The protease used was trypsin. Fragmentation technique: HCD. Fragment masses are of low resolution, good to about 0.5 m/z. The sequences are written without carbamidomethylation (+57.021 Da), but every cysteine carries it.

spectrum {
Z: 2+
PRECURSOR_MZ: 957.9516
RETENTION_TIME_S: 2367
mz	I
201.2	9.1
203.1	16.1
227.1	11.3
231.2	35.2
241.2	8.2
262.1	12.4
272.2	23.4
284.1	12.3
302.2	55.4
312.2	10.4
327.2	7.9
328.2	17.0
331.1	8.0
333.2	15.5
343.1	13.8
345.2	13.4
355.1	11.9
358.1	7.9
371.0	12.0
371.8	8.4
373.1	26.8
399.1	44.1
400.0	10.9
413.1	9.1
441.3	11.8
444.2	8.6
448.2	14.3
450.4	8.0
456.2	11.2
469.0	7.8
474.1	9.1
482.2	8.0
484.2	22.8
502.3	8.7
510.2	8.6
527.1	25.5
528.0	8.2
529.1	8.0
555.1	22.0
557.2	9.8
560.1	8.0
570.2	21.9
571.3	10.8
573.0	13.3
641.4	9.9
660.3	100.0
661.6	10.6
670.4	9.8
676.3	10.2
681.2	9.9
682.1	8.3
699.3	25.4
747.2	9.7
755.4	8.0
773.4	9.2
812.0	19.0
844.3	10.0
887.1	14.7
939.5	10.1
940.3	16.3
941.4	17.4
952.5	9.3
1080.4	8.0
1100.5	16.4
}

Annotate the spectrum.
{"a2": 203.1, "b2": 231.2, "y2": 262.1, "b3-H2O": 284.1, "b3": 302.2, "y3": 333.2, "a4": 345.2, "b4-H2O": 355.1, "b4": 373.1, "y4": 448.2, "a5": 474.1, "b5-H2O": 484.2, "b5": 502.3, "y6": 660.3, "y7-H2O": 755.4, "y7": 773.4, "y10": 1100.5}

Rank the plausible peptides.
TEAAEALENVNLPDDAKD 0.99

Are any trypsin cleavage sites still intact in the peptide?
The sequence shows 1: after K17.

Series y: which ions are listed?
y2, y3, y4, y6, y7 and y10.